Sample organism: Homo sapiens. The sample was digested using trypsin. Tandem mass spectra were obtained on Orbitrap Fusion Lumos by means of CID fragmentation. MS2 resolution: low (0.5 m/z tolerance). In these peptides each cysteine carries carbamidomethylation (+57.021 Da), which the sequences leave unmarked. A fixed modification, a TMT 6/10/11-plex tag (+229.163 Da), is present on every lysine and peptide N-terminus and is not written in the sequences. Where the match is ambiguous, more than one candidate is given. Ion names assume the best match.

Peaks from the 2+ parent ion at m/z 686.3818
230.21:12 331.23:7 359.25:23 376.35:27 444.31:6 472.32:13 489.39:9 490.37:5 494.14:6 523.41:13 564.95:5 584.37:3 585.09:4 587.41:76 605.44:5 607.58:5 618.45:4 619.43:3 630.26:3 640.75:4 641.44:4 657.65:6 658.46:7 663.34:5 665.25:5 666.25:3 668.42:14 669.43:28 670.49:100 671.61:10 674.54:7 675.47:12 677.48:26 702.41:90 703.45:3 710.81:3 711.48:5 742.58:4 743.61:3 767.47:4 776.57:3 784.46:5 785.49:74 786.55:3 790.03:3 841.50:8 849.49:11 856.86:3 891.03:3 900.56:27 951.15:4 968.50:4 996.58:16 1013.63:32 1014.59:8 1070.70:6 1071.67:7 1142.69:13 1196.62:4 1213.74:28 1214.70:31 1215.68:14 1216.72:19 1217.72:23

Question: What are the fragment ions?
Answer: 376.35 y1, 523.41 y2, 670.49 y3, 785.49 y4, 900.56 y5, 1013.63 y6, 359.25 b1, 472.32 b2, 587.41 b3, 702.41 b4, 849.49 b5, 996.58 b6, 767.47 y4-18, 331.23 a1, 444.31 a2, 677.48 precursor-18^2+, 671.61 y3 13C, 703.45 b4 13C, 786.55 y4 13C, 1014.59 y6 13C

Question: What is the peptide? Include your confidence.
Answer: EIDDFFK, probability 99%